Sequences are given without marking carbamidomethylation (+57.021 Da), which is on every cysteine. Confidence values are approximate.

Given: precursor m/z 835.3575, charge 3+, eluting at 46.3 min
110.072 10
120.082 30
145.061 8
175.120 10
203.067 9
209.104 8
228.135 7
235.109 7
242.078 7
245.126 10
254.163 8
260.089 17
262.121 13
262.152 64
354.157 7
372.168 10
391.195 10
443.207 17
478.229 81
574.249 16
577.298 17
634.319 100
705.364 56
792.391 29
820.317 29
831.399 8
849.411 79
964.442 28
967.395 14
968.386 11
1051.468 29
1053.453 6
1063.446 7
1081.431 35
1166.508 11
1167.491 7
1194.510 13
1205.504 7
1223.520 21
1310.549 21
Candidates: {"FSHAMMDFNLSGDSDGSAGVSESR": 0.99}
Modifications: none
Molecular formula: C102H154N30O40S2
Mass error: +5.1 ppm
Matched intensity: 96%
Peak labels: 110.072 (immonium H); 120.082 (immonium F); 145.061 (internal SG); 175.120 (y1); 203.067 (internal DS); 209.104 (internal HA); 228.135 (internal NL); 235.109 (b2); 242.078 (internal SGD-18); 245.126 (y2-17); 260.089 (internal SGD); 262.121 (internal FN); 262.152 (y2); 354.157 (b3-18); 372.168 (b3); 391.195 (y3); 443.207 (b4); 478.229 (y4); 574.249 (b5); 577.298 (y5); 634.319 (y6); 705.364 (y7); 792.391 (y8); 820.317 (b7); 831.399 (y9-18); 849.411 (y9); 964.442 (y10); 967.395 (b8); 1051.468 (y11); 1081.431 (b9); 1166.508 (y12); 1194.510 (b10); 1205.504 (y13-18); 1223.520 (y13); 1310.549 (y14)

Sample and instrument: Taxonomy: Homo sapiens. Enzymatic digestion was performed using trypsin. Note that fragmentation was by HCD.